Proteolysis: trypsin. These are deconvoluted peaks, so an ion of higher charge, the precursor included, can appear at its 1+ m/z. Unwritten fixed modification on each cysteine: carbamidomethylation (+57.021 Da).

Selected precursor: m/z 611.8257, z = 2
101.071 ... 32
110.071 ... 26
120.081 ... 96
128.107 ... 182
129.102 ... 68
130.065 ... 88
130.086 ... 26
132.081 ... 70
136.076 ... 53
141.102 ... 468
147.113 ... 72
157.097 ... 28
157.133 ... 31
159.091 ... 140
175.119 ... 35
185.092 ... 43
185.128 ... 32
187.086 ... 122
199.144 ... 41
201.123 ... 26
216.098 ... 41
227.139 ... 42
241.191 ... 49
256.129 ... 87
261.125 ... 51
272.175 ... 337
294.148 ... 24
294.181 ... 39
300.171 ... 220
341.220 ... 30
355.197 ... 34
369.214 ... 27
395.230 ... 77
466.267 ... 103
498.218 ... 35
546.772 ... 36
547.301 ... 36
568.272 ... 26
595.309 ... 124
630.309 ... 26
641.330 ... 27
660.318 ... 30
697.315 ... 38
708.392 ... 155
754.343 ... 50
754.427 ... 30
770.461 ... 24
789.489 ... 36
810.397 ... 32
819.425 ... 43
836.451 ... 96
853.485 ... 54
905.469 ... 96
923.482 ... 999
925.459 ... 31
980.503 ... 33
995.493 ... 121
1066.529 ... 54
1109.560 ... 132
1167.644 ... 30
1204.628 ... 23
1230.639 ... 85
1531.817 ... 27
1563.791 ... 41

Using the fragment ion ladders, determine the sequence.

From precursor m/z 611.8257 and charge 2+, the neutral mass comes to 1221.637 Da.

We read the y series from the C-terminus, starting from water plus a proton (19.018):
y1 147.113: +128.095 = K
y2 294.181: +147.068 = F
y3 395.230: +101.049 = T
y4 466.267: +71.037 = A
y5 595.309: +129.042 = E
y6 708.392: +113.083 = L/I
y7 836.451: +128.059 = Q
y8 923.482: +87.031 = S
y9 1109.560: +186.078 = W
Last y -> MH+ (whole peptide): 113.08 = L/I

The assignment is LWSQIEATFK, and calculation gives its mass as 1221.639 Da. Caveat: nothing in these steps tells L from I.

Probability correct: 0.99
Assigned peaks:
ion	m/z
y1+	147.113
y2+	294.181
y3+	395.230
y4+	466.267
y5+	595.309
y6+	708.392
y7+	836.451
y8+	923.482
y9+	1109.560
b2+	300.171
y1-H2O+	129.102
y1-NH3+	130.086
y7-NH3+	819.425
y8-H2O+	905.469
y9-NH3++	546.772
a2+	272.175
int(SQ)	216.098
immonium Q	101.071
immonium F	120.081
immonium W	159.091